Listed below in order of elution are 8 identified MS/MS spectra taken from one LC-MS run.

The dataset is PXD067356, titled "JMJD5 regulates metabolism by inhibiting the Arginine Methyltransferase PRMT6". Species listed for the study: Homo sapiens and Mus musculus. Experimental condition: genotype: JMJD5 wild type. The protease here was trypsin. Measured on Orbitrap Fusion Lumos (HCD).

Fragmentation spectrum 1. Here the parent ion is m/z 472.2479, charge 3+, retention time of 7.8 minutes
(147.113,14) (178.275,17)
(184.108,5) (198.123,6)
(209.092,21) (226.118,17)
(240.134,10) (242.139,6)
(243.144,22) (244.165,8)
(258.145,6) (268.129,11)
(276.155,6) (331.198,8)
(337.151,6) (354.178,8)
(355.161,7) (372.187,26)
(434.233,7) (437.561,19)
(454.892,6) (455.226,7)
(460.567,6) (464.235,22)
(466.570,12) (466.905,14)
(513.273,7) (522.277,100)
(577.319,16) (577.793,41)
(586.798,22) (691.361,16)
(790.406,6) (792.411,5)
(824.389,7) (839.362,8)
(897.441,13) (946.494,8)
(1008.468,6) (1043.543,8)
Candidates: {"NKEPGVERSSPSK": "secure"}
Elemental formula: C58H99N19O22
Calculated mass: 1413.7212 Da
Precursor mass error: +0.5 ppm
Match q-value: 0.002
Observed mass: 1413.722 Da
Residues whose order the peaks leave open: G5-V6, E7-S10, P11-S12
Peak annotations: y1 +K (147.11), y3 +PS (331.20), y7 (790.41), y9 +GV (946.49), y10 +P (1043.54), y10^2+ (522.28), y11^2+ +E (586.80), y12^3+ +K (434.23), b2 +NK (243.14), b3 +E (372.19), y10-18^2+ (513.27), y11-18^2+ (577.79), b2-17 (226.12), b3-18 (354.18), b3-17 (355.16), parent-17^3+ (466.57), int. KE-18 (240.13), int. KE (258.15), parent-17^3+ M+1 (466.91)
Likely co-fragmented peptide: KHDNETNLSTEK/3 at m/z 472.56, with y2 (276.16), y4 (464.24), y5 (577.32), y6 (691.36), y7 (792.41), b7 (839.36)

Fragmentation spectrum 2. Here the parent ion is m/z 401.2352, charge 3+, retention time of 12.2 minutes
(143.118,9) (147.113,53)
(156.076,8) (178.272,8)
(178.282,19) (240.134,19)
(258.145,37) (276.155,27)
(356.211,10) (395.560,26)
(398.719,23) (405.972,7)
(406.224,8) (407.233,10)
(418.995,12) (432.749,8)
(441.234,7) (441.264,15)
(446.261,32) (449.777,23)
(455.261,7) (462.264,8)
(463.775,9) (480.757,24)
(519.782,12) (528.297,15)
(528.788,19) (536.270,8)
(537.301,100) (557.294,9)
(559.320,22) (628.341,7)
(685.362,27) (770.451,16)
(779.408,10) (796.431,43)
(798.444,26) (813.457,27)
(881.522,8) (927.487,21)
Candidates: {"KLRETQGIEK": "secure"}
Elemental formula: C51H92N16O17
Calculated mass: 1200.6826 Da
Precursor mass error: +0.9 ppm
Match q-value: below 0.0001
Observed mass: 1200.684 Da
Residues whose order the peaks leave open: R3-Q6
Peak annotations: y1 +K (147.11), y2 +E (276.16), y4 +GI (446.26), y8^2+ (480.76), y9^2+ +L (537.30), b7 (813.46), b7^2+ (407.23), b8^2+ +I (463.78), b9^2+ +E (528.30), y2-18 (258.15), y5-17 (557.29), y9-17^2+ (528.79), b7-17 (796.43), b7-17^2+ (398.72), b8-17^2+ (455.26), b9-17^2+ (519.78), parent-17^3+ (395.56)

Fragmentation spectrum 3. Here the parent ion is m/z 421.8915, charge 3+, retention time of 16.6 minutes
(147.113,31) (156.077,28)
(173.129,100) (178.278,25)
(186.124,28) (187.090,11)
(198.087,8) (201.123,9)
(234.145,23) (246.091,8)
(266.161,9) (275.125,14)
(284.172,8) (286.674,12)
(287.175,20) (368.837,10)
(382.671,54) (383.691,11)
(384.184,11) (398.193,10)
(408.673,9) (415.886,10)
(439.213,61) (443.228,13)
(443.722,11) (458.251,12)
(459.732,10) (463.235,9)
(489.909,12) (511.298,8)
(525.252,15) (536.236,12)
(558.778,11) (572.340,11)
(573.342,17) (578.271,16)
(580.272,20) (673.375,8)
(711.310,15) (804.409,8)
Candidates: {"QPIHHNGFVSK": "probable"}
Elemental formula: C57H86N18O15
Calculated mass: 1262.6520 Da
Precursor mass error: +0.5 ppm
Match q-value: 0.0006
Observed mass: 1262.653 Da
Residues whose order the peaks leave open: Q1-I3, H4-V9
Peak annotations: y1 +K (147.11), y2 +S (234.15), y8^2+ (463.24), b4-18 (458.25), b7-18^2+ (383.69), b7-17^2+ (384.18), parent-18^3+ (415.89)

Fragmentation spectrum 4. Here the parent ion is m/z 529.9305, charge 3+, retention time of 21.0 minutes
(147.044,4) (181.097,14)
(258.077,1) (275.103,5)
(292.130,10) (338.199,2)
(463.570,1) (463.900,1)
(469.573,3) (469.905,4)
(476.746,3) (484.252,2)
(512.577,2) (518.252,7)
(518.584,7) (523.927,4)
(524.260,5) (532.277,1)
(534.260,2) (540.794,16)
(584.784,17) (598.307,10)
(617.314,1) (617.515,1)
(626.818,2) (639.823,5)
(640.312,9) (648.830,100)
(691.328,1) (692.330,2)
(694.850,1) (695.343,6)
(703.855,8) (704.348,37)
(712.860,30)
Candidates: {"YQTDLYERERSK": "secure"}
Elemental formula: C68H106N20O24
Calculated mass: 1586.7689 Da
Precursor mass error: +0.5 ppm
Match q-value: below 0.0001
Observed mass: 1586.770 Da
Residues whose order the peaks leave open: Y6-E7, R8-K12
Peak annotations: y5^2+ (338.20), y7^2+ +YE (484.25), y8^2+ +L (540.79), y9^2+ +D (598.31), y10^2+ +T (648.83), y11^2+ +Q (712.86), b2 +YQ (292.13), y8-17^2+ (532.28), y10-18^2+ (639.82), y10-17^2+ (640.31), y11-18^2+ (703.86), y11-17^2+ (704.35), b2-17 (275.10), parent-18^3+ (523.93), parent-17^3+ (524.26)

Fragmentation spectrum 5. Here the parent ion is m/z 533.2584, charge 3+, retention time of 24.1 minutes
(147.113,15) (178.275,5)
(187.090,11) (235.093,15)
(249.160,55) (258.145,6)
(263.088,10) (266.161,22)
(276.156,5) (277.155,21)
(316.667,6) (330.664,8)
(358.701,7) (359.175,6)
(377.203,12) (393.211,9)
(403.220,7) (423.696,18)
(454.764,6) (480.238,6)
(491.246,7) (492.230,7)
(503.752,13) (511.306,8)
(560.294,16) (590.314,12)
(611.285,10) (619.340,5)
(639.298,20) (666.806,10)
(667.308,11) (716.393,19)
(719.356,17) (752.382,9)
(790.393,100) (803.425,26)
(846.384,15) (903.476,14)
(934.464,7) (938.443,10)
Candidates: {"(+42.01)-STTVNVDSLAEYEK": "probable"}
Elemental formula: C68H108N16O28
Calculated mass: 1596.7519 Da
Precursor mass error: +0.9 ppm
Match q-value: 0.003
Observed mass: 1596.753 Da
Residues whose order the peaks leave open: S1-S8, A10-Y12
Peak annotations: y1 +K (147.11), y2 +E (276.16), y5 +AEY (639.30), y6 +L (752.38), b8 (846.38), y2-18 (258.15)
Likely co-fragmented peptide: YLAEVASGEK/2 at m/z 533.77, with b2 (277.16), y5 (491.25), y6 (590.31), y7 (719.36), y8 (790.39), y9 (903.48)

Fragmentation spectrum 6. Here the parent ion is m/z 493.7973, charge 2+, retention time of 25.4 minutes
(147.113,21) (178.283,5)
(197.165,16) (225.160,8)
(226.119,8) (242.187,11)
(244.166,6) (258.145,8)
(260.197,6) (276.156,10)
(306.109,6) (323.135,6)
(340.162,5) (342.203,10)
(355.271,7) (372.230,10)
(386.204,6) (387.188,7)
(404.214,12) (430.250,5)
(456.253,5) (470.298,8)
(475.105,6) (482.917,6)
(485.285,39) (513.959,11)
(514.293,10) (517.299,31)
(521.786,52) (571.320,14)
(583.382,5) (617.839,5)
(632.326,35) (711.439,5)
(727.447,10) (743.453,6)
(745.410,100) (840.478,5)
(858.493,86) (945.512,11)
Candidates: {"KLIDIQEK": "secure"}
Elemental formula: C44H79N11O14
Calculated mass: 985.5808 Da
Precursor mass error: -0.8 ppm
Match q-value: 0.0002
Observed mass: 985.580 Da
Residues whose order the peaks leave open: none
Peak annotations: y1 +K (147.11), y2 +E (276.16), y3 +Q (404.21), y4 +I (517.30), y5 +D (632.33), y6 +I (745.41), y7 +L (858.49), b2 +KL (242.19), b3 +I (355.27), b4 +D (470.30), b5 +I (583.38), b6 +Q (711.44), b7 +E (840.48), y2-18 (258.15), y3-18 (386.20), y3-17 (387.19), b2-17 (225.16), parent-17^2+ (485.29), int. LID (342.20)

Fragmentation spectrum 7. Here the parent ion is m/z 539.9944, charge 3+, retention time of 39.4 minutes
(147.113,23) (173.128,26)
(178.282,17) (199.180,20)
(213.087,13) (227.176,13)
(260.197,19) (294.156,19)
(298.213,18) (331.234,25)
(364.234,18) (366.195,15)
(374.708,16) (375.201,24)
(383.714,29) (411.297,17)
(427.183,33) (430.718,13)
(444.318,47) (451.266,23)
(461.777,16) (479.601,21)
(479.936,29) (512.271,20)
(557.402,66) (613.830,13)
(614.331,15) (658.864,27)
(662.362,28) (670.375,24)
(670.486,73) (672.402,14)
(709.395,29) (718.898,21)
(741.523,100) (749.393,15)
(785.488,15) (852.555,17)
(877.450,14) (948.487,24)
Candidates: {"ILHSPNSQALILALK": "secure"}
Elemental formula: C74H128N20O20
Calculated mass: 1616.9614 Da
Precursor mass error: -0.0 ppm
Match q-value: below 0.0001
Observed mass: 1616.961 Da
Residues whose order the peaks leave open: P5-N6
Peak annotations: y1 +K (147.11), y2 +L (260.20), y3 +A (331.23), y4 +L (444.32), y5 +I (557.40), y6 +L (670.49), y7 +A (741.52), b2 +IL (227.18), b3 +H (364.23), b4 +S (451.27), b6 +PN (662.36), b7 +S (749.39), b7^2+ (375.20), b8 +Q (877.45), b9 +A (948.49), y8-17 (852.56), b7-18^2+ (366.20), b8-17^2+ (430.72), a2 (199.18), int. ALI (298.21), int. ALIL (411.30)

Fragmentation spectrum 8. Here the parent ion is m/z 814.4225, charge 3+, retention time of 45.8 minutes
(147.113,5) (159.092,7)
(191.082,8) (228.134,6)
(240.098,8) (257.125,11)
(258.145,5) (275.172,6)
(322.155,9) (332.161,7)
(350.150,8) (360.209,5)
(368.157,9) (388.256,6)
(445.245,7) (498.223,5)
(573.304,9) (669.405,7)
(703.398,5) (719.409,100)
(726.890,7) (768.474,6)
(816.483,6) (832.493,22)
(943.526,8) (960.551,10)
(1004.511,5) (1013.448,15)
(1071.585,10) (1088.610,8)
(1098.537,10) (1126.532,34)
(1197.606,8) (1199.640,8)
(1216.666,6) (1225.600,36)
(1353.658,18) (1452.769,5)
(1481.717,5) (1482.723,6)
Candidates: {"YWDQRYTIVQQQIPSFLQK": "secure"}
Elemental formula: C114H169N29O31
Calculated mass: 2440.2539 Da
Precursor mass error: -3.4 ppm
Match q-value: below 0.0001
Observed mass: 2440.246 Da
Residues whose order the peaks leave open: Y1-W2, D3-T7, P14-F16
Peak annotations: y1 +K (147.11), y2 +Q (275.17), y3 +L (388.26), y6 +PSF (719.41), y6^2+ (360.21), y7 +I (832.49), y8 +Q (960.55), y9 +Q (1088.61), y10 +Q (1216.67), b2 +YW (350.15), b7 (1013.45), b8 +I (1126.53), b9 +V (1225.60), b10 +Q (1353.66), b11 +Q (1481.72), y2-17 (258.15), y8-17 (943.53), y9-17 (1071.59), y10-17 (1199.64), b7-18^2+ (498.22), a2 (322.16), a8 (1098.54), a9 (1197.61), int. VQ (228.13), int. QQ (257.13), int. PSF (332.16), int. IPSF (445.25), int. PSFLQ (573.30), imm(W) (159.09), b11 M+1 (1482.72)